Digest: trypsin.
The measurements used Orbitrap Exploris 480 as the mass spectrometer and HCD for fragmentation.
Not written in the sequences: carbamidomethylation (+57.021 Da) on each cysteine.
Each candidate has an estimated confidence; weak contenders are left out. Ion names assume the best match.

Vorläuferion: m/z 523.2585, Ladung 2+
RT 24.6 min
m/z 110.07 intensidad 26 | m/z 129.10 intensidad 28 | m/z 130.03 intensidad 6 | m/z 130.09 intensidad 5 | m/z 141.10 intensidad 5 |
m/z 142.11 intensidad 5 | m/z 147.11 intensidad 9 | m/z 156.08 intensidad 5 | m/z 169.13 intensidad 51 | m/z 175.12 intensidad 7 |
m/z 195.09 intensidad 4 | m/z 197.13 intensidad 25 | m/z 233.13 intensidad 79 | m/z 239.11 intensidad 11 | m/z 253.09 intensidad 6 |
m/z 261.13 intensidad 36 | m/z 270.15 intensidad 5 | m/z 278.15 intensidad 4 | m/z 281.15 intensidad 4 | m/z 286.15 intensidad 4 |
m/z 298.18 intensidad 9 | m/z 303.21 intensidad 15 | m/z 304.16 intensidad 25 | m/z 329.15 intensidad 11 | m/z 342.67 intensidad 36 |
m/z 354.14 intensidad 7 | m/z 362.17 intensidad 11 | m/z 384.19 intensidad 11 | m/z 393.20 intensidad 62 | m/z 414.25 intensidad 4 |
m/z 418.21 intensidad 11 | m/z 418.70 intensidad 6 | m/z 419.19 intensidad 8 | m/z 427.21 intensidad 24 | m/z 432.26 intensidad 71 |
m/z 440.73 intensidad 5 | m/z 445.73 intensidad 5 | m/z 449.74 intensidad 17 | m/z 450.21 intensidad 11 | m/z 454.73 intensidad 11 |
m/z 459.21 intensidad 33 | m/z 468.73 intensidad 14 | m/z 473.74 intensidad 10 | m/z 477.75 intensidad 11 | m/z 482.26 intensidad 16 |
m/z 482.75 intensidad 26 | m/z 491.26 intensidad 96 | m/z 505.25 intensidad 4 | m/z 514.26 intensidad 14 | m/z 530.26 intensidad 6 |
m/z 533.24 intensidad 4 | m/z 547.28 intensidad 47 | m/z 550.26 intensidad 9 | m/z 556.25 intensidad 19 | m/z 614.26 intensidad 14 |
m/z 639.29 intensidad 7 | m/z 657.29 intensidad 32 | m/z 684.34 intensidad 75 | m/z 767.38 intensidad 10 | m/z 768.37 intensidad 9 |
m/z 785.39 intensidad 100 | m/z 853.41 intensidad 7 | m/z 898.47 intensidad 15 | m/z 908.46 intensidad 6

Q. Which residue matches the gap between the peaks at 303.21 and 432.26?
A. The spacing of 129.05 matches glutamate (E), whose residue mass is 129.04.

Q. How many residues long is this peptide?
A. It contains 8 residues.

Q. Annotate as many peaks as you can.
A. {"110.07": "imm(H)", "129.10": "y1-H2O", "130.09": "y1-NH3", "147.11": "y1", "197.13": "b2-CH4SO", "233.13": "a2", "239.11": "internal TH", "253.09": "internal HD", "261.13": "b2", "286.15": "internal ER", "298.18": "b3-CH4SO", "303.21": "y2", "342.67": "y5^2", "354.14": "internal THD", "362.17": "b3", "384.19": "y6-H2O^2", "393.20": "y6^2", "414.25": "y3-H2O", "432.26": "y3", "440.73": "y7-H2O^2", "449.74": "y7^2", "450.21": "b7^2", "491.26": "p-CH4SO^2", "514.26": "p-H2O^2", "530.26": "y4-NH3", "547.28": "y4", "550.26": "b5-CH4SO", "614.26": "b5", "684.34": "y5", "767.38": "y6-H2O", "768.37": "y6-NH3", "785.39": "y6", "898.47": "y7"}

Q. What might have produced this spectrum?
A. M[+15.9949]LTHDERK, very high